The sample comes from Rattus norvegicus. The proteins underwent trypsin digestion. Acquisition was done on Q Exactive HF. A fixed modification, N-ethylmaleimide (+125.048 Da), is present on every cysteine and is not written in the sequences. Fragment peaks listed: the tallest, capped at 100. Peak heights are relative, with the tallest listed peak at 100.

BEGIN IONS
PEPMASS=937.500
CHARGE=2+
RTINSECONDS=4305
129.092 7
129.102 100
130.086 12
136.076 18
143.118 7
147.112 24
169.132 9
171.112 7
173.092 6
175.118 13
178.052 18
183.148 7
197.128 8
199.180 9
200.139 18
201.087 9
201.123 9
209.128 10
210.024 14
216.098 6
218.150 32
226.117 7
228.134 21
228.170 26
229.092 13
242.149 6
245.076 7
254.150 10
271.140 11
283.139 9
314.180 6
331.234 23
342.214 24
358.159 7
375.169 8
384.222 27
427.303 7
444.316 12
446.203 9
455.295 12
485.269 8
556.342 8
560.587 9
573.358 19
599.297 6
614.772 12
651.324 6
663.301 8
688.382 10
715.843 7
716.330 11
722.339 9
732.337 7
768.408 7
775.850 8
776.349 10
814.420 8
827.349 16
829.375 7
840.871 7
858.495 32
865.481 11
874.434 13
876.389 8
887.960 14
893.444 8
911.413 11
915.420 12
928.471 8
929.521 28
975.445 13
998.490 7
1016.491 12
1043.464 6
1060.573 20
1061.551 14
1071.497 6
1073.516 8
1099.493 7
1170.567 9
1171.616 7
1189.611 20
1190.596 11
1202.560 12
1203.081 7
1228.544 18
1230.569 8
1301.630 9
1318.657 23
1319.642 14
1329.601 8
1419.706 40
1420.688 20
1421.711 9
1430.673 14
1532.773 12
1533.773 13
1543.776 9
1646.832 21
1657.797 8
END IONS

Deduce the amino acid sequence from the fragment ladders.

Converting the precursor at m/z 937.500 (2+) to neutral mass gives 1872.985 Da.

In the y series, reading runs from the C-terminus and begins at water plus a proton (19.018):
y1 147.112: +128.094 = K
y2 218.150: +71.038 = A
y3 331.234: +113.084 = L/I
y4 444.316: +113.082 = L/I
y5 573.358: +129.042 = E
y6 688.382: +115.024 = D
y8 858.495: +170.113 = a gap consistent with A + V, or G + L/I
y9 929.521: +71.026 = A
y10 1060.573: +131.052 = M
y11 1189.611: +129.038 = E
y12 1318.657: +129.046 = E
y13 1419.706: +101.049 = T
y14 1532.773: +113.067 = L/I
y15 1646.832: +114.059 = N
Step from the last y ion to MH+: 227.16 = a gap consistent with K + V

b series read N-terminus first; origin at a proton (1.007):
b2 228.170: +227.163 = a gap consistent with K + V
b3 342.214: +114.044 = N
b4 455.295: +113.081 = L/I
b5 556.342: +101.047 = T
b7 814.420: +258.078 = perhaps E + E
b9 1016.491: +202.071 = a gap consistent with A + M, or D + S
b10 1073.516: +57.025 = G
b12 1301.630: +228.114 = a gap consistent with D + L/I, or E + V
b13 1430.673: +129.043 = E
b14 1543.776: +113.103 = L/I
The last b ion falls 312.21 short of MH+ minus water, which corresponds to perhaps R + R

The complement of y 688.382 lies 113.10 from b 1073.516: L/I

From these steps alone: (227.163 Da)NLTEEMAGLDELLAK. Read L as L or I.

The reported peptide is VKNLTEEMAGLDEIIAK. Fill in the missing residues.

- VK: calculated 227.163, observed 227.163
Whole peptide: calculated 1872.987 Da, measured 1872.985.

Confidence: 99%
Peak assignments:
mz,ion
129.10,y1-H2O
130.09,y1-NH3
147.11,y1
200.14,y2-H2O
201.12,y2-NH3
218.15,y2
228.17,b2
242.15,AGL internal
331.23,y3
342.21,b3
358.16,LDE internal
427.30,a4
444.32,y4
455.30,b4
556.34,b5
573.36,y5
651.32,b12++
688.38,y6
715.84,b13++
814.42,b7
858.50,y8
887.96,y16++
929.52,y9
998.49,b9-H2O
1016.49,b9
1060.57,y10
1073.52,b10
1171.62,y11-H2O
1189.61,y11
1301.63,b12
1318.66,y12
1419.71,y13
1430.67,b13
1532.77,y14
1533.77,y14 M+1
1543.78,b14
1646.83,y15